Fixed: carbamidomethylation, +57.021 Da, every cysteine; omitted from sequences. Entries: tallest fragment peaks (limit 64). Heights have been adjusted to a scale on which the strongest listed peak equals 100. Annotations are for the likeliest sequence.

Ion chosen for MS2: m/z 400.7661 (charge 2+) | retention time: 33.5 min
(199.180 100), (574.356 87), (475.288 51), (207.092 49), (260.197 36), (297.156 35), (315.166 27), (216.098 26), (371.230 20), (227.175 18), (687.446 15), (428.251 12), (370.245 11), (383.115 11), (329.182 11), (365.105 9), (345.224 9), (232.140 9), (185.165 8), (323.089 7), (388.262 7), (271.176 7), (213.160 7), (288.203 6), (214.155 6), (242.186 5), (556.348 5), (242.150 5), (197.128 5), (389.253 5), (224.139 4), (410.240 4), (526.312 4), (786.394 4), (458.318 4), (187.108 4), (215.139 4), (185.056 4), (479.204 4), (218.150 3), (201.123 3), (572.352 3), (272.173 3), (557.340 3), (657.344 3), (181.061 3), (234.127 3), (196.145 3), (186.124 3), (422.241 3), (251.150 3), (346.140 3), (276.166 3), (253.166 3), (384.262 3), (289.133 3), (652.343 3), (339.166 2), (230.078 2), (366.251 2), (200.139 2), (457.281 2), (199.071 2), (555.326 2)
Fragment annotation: y2+ at 260.197, y4+ at 475.288, y5+ at 574.356, y6+ at 687.446, b2+ at 227.175, y2-H2O+ at 242.186, y3-H2O+ at 370.245, y3-NH3+ at 371.230, y4-H2O+ at 457.281, y5-H2O+ at 556.348, a2+ at 199.180, internal IV-CO at 185.165, internal VS at 187.108, internal IV at 213.160, internal QL-CO at 214.155, internal SQ at 216.098, internal QL at 242.150, internal VSQ-H2O at 297.156, internal VSQ at 315.166, internal SQL at 329.182, internal IVSQ at 428.251
Interpretation: LIVSQLK, 0.98
Molecular formula: C37H69N9O10
Intensity explained: 69%
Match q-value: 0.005
Organism: Homo sapiens
Order not shown by the fragments: S4-Q5, L6-K7

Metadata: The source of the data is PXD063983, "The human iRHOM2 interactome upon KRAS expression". Source organism: Homo sapiens. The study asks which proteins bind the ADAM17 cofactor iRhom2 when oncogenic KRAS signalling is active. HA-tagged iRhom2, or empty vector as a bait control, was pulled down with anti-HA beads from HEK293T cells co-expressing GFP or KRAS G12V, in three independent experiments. Recorded for this sample: material: cells (anti-HA immunoprecipitate); genotype: HA-iRhom2 wild type; treatment: GFP control; medium: DMEM high glucose with 10% FBS; extract: anti-HA pull-down, on-bead tryptic digest. The sample was digested using trypsin. The instrument was Q Exactive, and the fragmentation method was HCD.